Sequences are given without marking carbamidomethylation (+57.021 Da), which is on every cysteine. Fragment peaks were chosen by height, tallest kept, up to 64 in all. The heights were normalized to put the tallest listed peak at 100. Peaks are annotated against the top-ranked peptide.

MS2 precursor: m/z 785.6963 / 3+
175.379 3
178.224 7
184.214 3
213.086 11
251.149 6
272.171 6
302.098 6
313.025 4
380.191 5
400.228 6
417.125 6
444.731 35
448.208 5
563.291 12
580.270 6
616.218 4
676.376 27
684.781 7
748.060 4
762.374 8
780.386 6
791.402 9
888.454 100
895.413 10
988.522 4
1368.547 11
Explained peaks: y2 +PR = 272.171 | y3 +Q = 400.228 | y4 +Y = 563.291 | y5 +I = 676.376 | y6 +D = 791.402 | y7 +P = 888.454 | y7++ = 444.731 | b2 +IH = 251.149 | b3 +E = 380.191 | b5 +AE = 580.270 | b7 +TV = 780.386 | b8 +D = 895.413 | b8++ = 448.208 | b13 = 1368.547 | b13++ = 684.781 | b7-H2O = 762.374 | internal PD = 213.086 | internal DAD = 302.098 | internal DADD = 417.125
Best hit: IHEAETVDADDDGVPDIYQPR
ID confidence: 0.99
Molecular formula: C100H151N27O39
Calculated monoisotopic mass: 2354.0662 Da
Error: +0.3 ppm
Explained intensity: 91%
Backbone bonds with an ion: 12 of 20
From protein: Na(+)/H(+) antiporter NhaA (nhaA, A0QW18)
Taxon: Mycolicibacterium smegmatis
Stretches of unproven order: I1-H2, A4-E5, T6-V7, A9-G13, P20-R21

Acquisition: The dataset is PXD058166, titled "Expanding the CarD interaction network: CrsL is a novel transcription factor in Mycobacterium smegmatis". The sample derives from Mycolicibacterium smegmatis. The sample: material: cells; genotype: wild type (untagged); time: stationary phase (24 h); medium: Middlebrook 7H9 with 0.2% glycerol and 0.05% Tween 80; extract: anti-FLAG immunoprecipitation eluate. Digest: trypsin. MS/MS on Orbitrap Fusion Lumos, fragmentation by HCD.